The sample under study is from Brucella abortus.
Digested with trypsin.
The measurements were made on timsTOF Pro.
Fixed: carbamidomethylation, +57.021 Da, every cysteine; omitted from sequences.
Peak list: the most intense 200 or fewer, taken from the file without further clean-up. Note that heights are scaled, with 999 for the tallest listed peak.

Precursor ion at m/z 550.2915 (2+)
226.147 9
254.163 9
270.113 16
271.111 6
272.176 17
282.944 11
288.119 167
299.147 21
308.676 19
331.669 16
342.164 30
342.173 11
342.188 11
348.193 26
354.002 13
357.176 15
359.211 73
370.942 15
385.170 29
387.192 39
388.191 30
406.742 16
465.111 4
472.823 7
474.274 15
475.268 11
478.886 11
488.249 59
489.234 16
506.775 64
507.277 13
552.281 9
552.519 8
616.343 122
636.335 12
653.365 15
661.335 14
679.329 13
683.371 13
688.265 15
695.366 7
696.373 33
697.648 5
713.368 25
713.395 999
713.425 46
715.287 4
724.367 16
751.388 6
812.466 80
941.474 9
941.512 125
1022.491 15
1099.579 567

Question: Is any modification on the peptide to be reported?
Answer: No modifications to list.

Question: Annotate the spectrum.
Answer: 272.176 y2 +PR, 359.211 y3 +S, 488.249 y4 +E, 616.343 y5 +K, 308.676 y5^2, 713.395 y6 +P, 812.466 y7 +V, 406.742 y7^2, 941.512 y8 +E, 506.775 y9^2 +A, 288.119 b3 +SAE, 387.192 b4 +V, 254.163 y2-H2O, 342.173 y3-NH3, 696.373 y6-NH3, 348.193 y6-H2O^2, 270.113 b3-H2O, 724.367 b7-NH3, 1099.579 prec, 507.277 y9^2+i

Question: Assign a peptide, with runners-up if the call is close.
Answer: {"SAEVPKESPR": "99%"}

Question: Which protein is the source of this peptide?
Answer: ABC transporter, periplasmic substrate-binding protein (BruAb2_0510, Q578K5), residues 296 to 305.

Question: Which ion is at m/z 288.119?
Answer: The annotation at m/z 288.119 is b3, which stands for the first 3 residues (SAE), charge 1+.

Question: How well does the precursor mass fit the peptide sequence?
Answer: +1.4 ppm, based on a calculated m/z of 550.2907.

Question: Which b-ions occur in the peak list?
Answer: b3 and b4.